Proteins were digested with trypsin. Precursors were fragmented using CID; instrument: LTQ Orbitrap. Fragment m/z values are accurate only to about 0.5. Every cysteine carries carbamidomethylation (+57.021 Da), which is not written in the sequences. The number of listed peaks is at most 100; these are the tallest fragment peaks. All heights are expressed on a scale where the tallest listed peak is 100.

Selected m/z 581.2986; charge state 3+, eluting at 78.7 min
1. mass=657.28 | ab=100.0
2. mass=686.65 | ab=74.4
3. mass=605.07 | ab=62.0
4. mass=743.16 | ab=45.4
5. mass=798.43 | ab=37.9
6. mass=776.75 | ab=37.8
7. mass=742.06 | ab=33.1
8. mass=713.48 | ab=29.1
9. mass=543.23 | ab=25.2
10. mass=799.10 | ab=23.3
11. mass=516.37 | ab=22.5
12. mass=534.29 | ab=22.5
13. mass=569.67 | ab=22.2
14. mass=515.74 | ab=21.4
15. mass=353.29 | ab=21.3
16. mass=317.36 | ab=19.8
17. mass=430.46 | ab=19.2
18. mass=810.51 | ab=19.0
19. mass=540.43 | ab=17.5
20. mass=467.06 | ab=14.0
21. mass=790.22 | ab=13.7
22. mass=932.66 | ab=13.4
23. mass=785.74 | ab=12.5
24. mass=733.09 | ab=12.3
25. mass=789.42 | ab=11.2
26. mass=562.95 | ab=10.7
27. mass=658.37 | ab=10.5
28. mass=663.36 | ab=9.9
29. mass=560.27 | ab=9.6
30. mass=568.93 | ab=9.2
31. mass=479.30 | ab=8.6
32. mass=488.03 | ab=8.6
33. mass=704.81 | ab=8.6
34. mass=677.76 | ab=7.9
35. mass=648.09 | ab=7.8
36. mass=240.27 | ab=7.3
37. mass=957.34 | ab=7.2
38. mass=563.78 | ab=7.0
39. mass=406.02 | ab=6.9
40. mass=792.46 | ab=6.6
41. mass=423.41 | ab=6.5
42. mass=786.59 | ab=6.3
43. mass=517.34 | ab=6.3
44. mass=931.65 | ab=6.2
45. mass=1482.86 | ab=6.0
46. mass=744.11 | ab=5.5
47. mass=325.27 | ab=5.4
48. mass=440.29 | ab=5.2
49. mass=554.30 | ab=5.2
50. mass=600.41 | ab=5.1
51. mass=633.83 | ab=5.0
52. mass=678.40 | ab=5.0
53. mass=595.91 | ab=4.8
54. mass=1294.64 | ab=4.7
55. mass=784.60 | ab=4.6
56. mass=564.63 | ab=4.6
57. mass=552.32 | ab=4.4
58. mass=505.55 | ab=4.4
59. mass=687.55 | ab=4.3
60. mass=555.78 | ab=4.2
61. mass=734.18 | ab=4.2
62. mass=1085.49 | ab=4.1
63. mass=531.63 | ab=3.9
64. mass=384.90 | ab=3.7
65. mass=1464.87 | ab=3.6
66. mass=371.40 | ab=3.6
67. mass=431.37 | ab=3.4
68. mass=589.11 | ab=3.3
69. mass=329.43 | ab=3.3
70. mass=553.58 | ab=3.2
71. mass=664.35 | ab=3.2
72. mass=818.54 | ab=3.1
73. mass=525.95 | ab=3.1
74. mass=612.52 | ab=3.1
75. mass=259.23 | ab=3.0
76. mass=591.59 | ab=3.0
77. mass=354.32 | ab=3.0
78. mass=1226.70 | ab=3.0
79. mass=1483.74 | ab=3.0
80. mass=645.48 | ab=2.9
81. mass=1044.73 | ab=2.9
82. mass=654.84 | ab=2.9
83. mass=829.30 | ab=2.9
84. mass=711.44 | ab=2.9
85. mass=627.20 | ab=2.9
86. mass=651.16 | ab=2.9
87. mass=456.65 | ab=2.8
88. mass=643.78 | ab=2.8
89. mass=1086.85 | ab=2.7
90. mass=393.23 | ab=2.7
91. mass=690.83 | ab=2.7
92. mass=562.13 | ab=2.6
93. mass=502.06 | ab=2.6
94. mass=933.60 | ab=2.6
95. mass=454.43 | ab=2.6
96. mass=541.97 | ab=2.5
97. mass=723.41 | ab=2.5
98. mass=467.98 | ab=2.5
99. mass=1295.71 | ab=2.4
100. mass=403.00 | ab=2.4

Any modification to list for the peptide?
Yes, the peptide bears oxidation on M6.

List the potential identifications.
#1 EQLYEM(+15.99)FQNILGIK (confidence 99%)

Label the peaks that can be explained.
b2-H2O 240.27; y3 317.36; b3-H2O 353.29; b3 371.40; y4 430.46; y4 M+1 431.37; y8 2+ 467.06; b7 2+ 479.30; b4-H2O 516.37; b4 534.29; y9 2+ 540.43; b8 2+ or y5 543.23; b9 2+ 600.41; y10 2+ 605.07; b5-H2O 645.48; b10 2+ or y6 657.28; b5 663.36; b5 M+1 664.35; y11 2+ 686.65; b11 2+ 713.48; b12-H2O 2+ 733.09; b12 2+ 742.06; y12 2+ 743.16; y7 785.74; y7 M+1 786.59; b13-H2O 2+ 789.42; b6-H2O 792.46; b13 2+ 798.43; b6 810.51; y8 932.66; y8 M+1 933.60; b8 1085.49; b12 1482.86; b12 M+1 1483.74

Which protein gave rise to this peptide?
Calcium-dependent secretion activator 1 (Cadps, Q80TJ1), residues 269 to 282.

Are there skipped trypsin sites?
No site was missed.

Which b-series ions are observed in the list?
b3, b4, b5, b6, b7, b8, b9, b11, b12 and b13.